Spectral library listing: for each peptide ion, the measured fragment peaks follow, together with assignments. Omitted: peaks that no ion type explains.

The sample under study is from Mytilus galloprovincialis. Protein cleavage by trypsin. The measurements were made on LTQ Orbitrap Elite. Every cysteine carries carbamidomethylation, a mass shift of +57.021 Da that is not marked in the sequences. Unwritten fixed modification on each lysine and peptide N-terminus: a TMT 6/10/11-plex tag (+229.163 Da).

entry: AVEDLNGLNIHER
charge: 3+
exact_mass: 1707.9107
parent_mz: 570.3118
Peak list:
[102.055, 3%] "immonium E"
[110.071, 27%] "immonium H"
[158.093, 2%] "y1-NH3"
[172.072, 4%] "int NG"
[175.119, 16%] "y1"
[200.140, 2%] "int LN-CO"
[201.124, 3%] "int VE-CO"
[228.135, 2%] "int LN"
[229.119, 2%] "int VE"
[230.170, 18%] "whole tag"
[239.114, 4%] "int HE-CO"
[251.151, 3%] "int IH"
[267.108, 5%] "int HE"
[273.212, 6%] "a1"
[285.156, 6%] "int LNG"
[287.135, 2%] "y2-NH3"
[301.207, 17%] "b1"
[304.161, 11%] "y2"
[365.193, 5%] "int NIH"
[372.281, 6%] "a2"
[400.276, 20%] "b2"
[424.193, 11%] "y3-NH3"
[441.220, 16%] "y3"
[494.239, 2%] "int NIHE"
[501.325, 4%] "a3"
[529.318, 19%] "b3"
[554.305, 6%] "y4"
[626.335, 5%] "b4-H2O"
[644.344, 100%] "b4"
[651.322, 5%] "y5-NH3"
[668.346, 24%] "y5"
[729.437, 4%] "a5"
[757.428, 14%] "b5"
[781.433, 5%] "y6"
[838.452, 15%] "y7"
[871.472, 8%] "b6"
[928.494, 12%] "b7"
[952.494, 8%] "y8"
END
Posterior probability: 99%

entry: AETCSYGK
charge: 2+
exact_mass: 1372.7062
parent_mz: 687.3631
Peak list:
[136.076, 4%] "immonium Y"
[230.170, 100%] "whole tag"
[273.213, 19%] "a1"
[301.207, 22%] "b1"
[376.276, 11%] "y1"
[402.254, 16%] "a2"
[430.250, 27%] "b2"
[433.297, 14%] "y2"
[503.303, 7%] "a3"
[531.299, 12%] "b3"
[596.362, 7%] "y3"
[663.336, 11%] "a4"
[683.392, 17%] "y4"
[691.329, 15%] "b4"
[750.369, 14%] "a5"
[778.359, 10%] "b5"
[843.427, 11%] "y5"
[913.430, 18%] "a6"
[941.425, 6%] "b6"
[944.471, 9%] "y6"
END
Posterior probability: 99%

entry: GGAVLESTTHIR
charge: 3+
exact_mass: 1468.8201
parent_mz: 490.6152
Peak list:
[102.055, 16%] "immonium E"
[110.071, 24%] "immonium H"
[158.093, 2%] "y1-NH3"
[171.077, 2%] "int ST-H2O"
[175.119, 20%] "y1"
[189.087, 2%] "int ST"
[211.119, 2%] "int TH-CO"
[215.138, 3%] "int LE-CO"
[223.155, 8%] "int HI-CO"
[230.171, 6%] "whole tag"
[239.114, 8%] "int TH"
[243.135, 3%] "int LE"
[251.150, 4%] "int HI"
[287.192, 2%] "b1"
[316.218, 2%] "a2"
[340.161, 3%] "int TTH"
[344.213, 19%] "b2"
[352.198, 4%] "int THI"
[387.255, 39%] "a3"
[408.235, 10%] "y3-NH3"
[415.250, 100%] "b3"
[425.262, 15%] "y3"
[427.194, 5%] "int STTH"
[486.324, 38%] "a4"
[509.283, 5%] "y4-NH3"
[514.318, 95%] "b4"
[526.310, 16%] "y4"
[599.408, 4%] "a5"
[627.357, 14%] "y5"
[627.403, 17%] "b5"
[696.377, 2%] "y6-H2O"
[697.367, 3%] "y6-NH3"
[714.389, 31%] "y6"
[728.452, 2%] "a6"
[756.445, 7%] "b6"
[825.423, 10%] "y7-H2O"
[843.431, 30%] "y7"
[956.515, 5%] "y8"
END
Posterior probability: 99%